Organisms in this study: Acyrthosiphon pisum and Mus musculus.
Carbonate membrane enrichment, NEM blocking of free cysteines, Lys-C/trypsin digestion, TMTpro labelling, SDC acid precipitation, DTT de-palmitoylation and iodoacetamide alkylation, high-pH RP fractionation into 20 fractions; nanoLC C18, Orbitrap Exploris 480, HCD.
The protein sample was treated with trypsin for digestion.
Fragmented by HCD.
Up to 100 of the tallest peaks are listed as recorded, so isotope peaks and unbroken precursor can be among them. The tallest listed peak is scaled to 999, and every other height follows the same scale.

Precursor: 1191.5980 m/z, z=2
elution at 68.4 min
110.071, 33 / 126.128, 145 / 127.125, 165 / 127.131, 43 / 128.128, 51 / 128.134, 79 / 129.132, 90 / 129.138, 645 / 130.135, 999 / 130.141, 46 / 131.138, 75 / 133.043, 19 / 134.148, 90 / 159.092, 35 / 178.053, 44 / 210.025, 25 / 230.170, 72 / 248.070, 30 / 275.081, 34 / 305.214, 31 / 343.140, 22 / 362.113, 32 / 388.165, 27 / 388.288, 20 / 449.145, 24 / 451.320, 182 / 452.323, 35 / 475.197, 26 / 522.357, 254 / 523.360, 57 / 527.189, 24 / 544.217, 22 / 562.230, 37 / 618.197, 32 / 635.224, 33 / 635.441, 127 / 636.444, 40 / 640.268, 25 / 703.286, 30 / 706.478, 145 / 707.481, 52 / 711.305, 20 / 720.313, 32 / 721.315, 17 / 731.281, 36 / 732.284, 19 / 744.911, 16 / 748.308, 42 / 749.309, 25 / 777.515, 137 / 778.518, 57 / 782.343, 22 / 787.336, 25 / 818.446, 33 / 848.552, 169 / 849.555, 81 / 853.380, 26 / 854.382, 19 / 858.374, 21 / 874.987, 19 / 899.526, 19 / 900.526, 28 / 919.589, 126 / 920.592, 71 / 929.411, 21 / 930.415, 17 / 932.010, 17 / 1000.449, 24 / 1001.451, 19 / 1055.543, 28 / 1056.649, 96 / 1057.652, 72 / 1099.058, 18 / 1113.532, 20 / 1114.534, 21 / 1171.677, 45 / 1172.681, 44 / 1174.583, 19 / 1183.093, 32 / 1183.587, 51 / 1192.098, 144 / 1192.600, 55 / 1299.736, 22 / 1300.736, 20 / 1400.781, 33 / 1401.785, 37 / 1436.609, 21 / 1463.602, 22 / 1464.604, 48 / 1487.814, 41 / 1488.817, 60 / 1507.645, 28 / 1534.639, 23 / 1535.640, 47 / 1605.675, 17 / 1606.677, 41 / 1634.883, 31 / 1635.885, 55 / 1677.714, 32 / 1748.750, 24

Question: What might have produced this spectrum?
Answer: WSSC[Carbamidomethyl]NIFSTQDHAAAAIAK[TMTpro] (prob. 99%)

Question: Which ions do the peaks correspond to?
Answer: 110.071 = Imm-H; 126.128 = reporter ion; 127.125 = reporter ion; 127.131 = reporter ion; 128.128 = reporter ion; 128.134 = reporter ion; 129.132 = reporter ion; 129.138 = reporter ion; 130.135 = reporter ion; 130.141 = reporter ion; 131.138 = reporter ion; 133.043 = Imm-C(cam); 134.148 = reporter ion; 159.092 = Imm-W; 248.070 = int(SC[Carbamidomethyl]); 275.081 = int(C[Carbamidomethyl]N); 305.214 = tag ion; 343.140 = b3-H2O; 362.113 = int(SC[Carbamidomethyl]N); 388.165 = int(C[Carbamidomethyl]NI); 449.145 = int(SSC[Carbamidomethyl]N); 451.320 = y1; 452.323 = y1 13C; 475.197 = int(SC[Carbamidomethyl]NI); 522.357 = y2; 523.360 = y2 13C; 618.197 = b5-NH3; 635.224 = b5; 635.441 = y3; 636.444 = y3 13C; 706.478 = y4; 707.481 = y4 13C; 720.313 = a6; 721.315 = a6 13C; 731.281 = b6-NH3; 732.284 = b6-NH3 13C; 748.308 = b6; 749.309 = b6 13C; 777.515 = y5; 778.518 = y5 13C; 848.552 = y6; 849.555 = y6 13C; 919.589 = y7; 920.592 = y7 13C; 1056.649 = y8; 1057.652 = y8 13C; 1171.677 = y9; 1172.681 = y9 13C; 1299.736 = y10; 1300.736 = y10 13C; 1400.781 = y11; 1401.785 = y11 13C; 1463.602 = b12; 1487.814 = y12; 1488.817 = y12 13C; 1534.639 = b13; 1605.675 = b14; 1634.883 = y13; 1635.885 = y13 13C

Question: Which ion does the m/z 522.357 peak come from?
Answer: For m/z 522.357, the assignment is y2: the last 2 residues (AK), charge 1+.

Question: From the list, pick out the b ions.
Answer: b5, b6, b12, b13 and b14.

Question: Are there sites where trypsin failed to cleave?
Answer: None.